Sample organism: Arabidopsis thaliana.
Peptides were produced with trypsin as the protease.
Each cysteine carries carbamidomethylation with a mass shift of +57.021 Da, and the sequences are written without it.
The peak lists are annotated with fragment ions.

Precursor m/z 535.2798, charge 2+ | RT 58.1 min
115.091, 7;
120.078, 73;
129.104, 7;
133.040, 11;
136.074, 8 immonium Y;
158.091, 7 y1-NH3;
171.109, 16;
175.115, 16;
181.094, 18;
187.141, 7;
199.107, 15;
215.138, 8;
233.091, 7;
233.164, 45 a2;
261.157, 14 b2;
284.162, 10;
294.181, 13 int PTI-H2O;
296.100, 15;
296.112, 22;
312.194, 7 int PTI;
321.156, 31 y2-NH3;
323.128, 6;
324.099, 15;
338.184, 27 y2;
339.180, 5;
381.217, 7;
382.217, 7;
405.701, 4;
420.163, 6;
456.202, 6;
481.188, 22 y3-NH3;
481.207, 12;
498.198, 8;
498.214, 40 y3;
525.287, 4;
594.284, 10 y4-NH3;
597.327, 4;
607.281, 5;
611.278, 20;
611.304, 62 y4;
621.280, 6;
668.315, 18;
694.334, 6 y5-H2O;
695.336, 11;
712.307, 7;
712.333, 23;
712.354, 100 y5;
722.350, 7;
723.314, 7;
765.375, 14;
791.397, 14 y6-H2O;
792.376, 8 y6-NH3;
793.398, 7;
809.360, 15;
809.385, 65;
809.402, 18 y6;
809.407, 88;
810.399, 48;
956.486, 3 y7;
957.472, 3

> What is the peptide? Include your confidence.
IFPTICYR 0.99

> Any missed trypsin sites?
No.

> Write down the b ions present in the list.
b2.

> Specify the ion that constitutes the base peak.
The peak at m/z 712.354 is the ion y5, which here means the last 5 residues (TICYR), charge 1+.

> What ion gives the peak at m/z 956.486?
The identity of the m/z 956.486 peak is y7: the last 7 residues (FPTICYR), charge 1+.